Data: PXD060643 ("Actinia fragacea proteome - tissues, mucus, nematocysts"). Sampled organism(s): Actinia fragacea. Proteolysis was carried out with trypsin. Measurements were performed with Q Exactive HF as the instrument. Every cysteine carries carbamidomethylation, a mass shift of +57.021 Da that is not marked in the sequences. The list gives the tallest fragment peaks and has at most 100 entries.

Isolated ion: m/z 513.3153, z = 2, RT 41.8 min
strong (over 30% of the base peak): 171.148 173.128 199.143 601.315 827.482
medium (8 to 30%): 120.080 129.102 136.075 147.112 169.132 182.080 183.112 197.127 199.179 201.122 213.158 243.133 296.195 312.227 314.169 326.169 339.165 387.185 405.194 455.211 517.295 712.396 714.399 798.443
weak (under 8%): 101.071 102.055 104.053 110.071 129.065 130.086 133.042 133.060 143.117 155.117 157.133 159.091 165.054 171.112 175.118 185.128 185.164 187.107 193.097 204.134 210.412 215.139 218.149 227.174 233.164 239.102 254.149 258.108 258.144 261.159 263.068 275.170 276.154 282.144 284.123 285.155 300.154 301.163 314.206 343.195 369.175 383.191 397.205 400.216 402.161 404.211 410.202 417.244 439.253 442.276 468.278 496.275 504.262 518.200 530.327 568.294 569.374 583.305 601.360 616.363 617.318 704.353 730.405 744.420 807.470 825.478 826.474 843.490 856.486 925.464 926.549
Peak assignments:
147.112 y1
276.154 y2
405.194 y3
504.262 y4
601.315 y5
301.163 y5++
714.399 y6
827.482 y7
926.549 y8
199.143 b2
312.227 b3
129.102 y1-H2O
130.086 y1-NH3
258.144 y2-H2O
387.185 y3-H2O
583.305 y5-H2O
171.148 a2
169.132 internal-PV-CO
185.164 internal-VL-CO
197.127 internal-PV
199.179 internal-LL-CO
213.158 internal-VL
227.174 internal-LL
326.169 internal-PVE
439.253 internal-LPVE
455.211 internal-PVEE
102.055 immonium E
Rank 1: VVLLPVEEK (prob. 0.99)
Elemental formula: C48H84N10O14 | Theoretical neutral mass: 1024.6168 Da | Mass error: -0.8 ppm | Intensity explained: 56% | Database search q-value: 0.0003 | Protein: Uncharacterized protein LOC116304803 (LOC116304803, A0A6P8IU58) | Residues: 193-201